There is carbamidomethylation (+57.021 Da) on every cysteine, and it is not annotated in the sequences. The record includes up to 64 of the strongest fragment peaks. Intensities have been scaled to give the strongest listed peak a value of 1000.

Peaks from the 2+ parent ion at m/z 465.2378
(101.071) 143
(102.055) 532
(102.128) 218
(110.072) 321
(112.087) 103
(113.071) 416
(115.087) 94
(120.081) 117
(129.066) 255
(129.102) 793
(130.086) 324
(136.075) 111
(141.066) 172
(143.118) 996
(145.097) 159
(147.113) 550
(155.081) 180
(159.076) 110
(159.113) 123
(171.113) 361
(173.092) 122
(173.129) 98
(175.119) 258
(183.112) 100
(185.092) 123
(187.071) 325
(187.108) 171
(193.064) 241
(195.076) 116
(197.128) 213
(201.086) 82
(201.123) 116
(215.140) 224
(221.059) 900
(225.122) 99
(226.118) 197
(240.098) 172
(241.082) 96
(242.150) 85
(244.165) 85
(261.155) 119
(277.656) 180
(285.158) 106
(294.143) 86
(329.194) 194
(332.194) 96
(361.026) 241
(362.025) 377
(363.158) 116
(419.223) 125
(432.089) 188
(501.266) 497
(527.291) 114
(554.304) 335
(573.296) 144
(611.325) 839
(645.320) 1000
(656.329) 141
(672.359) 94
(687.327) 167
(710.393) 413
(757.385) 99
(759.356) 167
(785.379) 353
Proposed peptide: GLNPESANK 99%
Formula: C38H64N12O15; Calculated mass: 928.4614 Da; Mass error: -0.4 ppm
Fragment ions: 645.320 y6 | 143.118 a2 | 129.102 y1-H2O | 147.113 y1 | 102.055 imm(E) | 171.113 b2 | 130.086 y1-NH3 | 759.356 y7 | 419.223 y4 | 261.155 y2 | 285.158 b3 | 332.194 y3

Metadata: The material is from Danio rerio. Sample conditions: material: larval heads. The digesting enzyme was trypsin. Acquisition instrument: Q Exactive. Fragment m/z values are singly charged equivalents where a charge could be assigned, and as recorded otherwise.